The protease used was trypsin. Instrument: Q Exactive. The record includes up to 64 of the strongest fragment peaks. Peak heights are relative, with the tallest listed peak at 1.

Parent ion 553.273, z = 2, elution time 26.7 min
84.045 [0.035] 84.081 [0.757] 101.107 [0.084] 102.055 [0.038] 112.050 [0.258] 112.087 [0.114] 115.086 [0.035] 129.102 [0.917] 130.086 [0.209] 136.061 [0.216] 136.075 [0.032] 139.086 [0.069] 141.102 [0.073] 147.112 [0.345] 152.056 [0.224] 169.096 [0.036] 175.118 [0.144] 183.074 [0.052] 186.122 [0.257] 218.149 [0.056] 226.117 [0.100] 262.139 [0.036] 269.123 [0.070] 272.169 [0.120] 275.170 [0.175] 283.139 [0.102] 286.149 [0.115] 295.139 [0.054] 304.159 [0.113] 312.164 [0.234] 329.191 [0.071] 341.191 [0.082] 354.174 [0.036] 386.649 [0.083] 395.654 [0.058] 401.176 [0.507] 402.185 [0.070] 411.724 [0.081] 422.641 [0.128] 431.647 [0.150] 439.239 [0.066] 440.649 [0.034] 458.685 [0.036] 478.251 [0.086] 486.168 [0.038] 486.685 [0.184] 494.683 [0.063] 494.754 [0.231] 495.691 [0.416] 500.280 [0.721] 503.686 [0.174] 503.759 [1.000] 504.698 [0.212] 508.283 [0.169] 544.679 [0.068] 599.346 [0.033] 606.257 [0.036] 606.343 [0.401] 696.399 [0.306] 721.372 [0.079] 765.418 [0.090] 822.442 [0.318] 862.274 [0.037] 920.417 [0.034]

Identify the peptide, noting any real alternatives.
{"GKGS(ph)PVPQGAK": "99%"}

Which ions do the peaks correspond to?
147.112 [y1]; 218.149 [y2]; 275.170 [y3]; 500.280 [y5]; 599.346 [y6]; 696.399 [y7]; 920.417 [y9]; 186.122 [b2]; 606.257 [b6]; 129.102 [y1-H2O]; 130.086 [y1-NH3]; 765.418 [y8-H3PO4]; 822.442 [y9-H3PO4]; 411.724 [y9-H3PO4^2]; 169.096 [b2-NH3]; 226.117 [b3-NH3]; 312.164 [b4-H3PO4]; 508.283 [b6-H3PO4]; 283.139 [int. PQG]; 354.174 [int. PQGA]; 84.045 [imm Q-NH3]; 84.081 [imm K-NH3]; 101.107 [imm K]

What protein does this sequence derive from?
Treacher Collins Franceschetti syndrome 1, homolog (Predicted), isoform CRA_a (Tcof1_predicted, A6IXE0, Rattus norvegicus), residues 1277 to 1287 (other genes whose proteins hold it: 1).